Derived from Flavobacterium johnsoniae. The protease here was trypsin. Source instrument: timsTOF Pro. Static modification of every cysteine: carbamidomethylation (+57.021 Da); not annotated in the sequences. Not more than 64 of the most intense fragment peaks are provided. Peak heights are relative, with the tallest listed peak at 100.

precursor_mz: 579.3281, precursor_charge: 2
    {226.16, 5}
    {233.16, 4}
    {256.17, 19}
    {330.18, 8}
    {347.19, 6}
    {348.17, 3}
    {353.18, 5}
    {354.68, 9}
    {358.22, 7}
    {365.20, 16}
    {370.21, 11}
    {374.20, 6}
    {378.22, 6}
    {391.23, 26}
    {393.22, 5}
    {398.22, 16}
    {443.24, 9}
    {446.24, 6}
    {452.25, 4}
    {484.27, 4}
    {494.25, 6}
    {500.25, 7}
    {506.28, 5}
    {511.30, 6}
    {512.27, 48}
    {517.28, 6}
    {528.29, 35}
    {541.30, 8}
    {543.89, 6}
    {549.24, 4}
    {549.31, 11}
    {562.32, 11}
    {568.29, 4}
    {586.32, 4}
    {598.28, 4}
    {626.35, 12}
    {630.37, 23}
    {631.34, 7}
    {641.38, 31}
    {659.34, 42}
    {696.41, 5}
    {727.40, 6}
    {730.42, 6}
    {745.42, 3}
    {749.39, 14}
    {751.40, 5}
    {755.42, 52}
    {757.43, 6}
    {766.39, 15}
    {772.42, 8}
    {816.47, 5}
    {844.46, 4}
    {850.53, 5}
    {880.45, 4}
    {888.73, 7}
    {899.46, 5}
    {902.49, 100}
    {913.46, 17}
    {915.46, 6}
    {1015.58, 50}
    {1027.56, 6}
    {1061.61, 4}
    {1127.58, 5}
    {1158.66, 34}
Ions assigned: 902.49 [y7], 755.42 [y6], 1015.58 [y8], 512.27 [int. FNIH], 528.29 [y4], 641.38 [y5], 391.23 [y3], 630.37 [b6], 256.17 [b3], 365.20 [int. NIH], 443.24 [y7-NH3++], 500.25 [b5-NH3], 517.28 [b5], 378.22 [y6++], 446.24 [int. ALFN], 506.28 [b9++], 226.16 [y2-H2O]
Likeliest peptide: AALFNIHFPK (0.50); or AAIFNIHFPK (0.50)
Observed mass: 1156.642 Da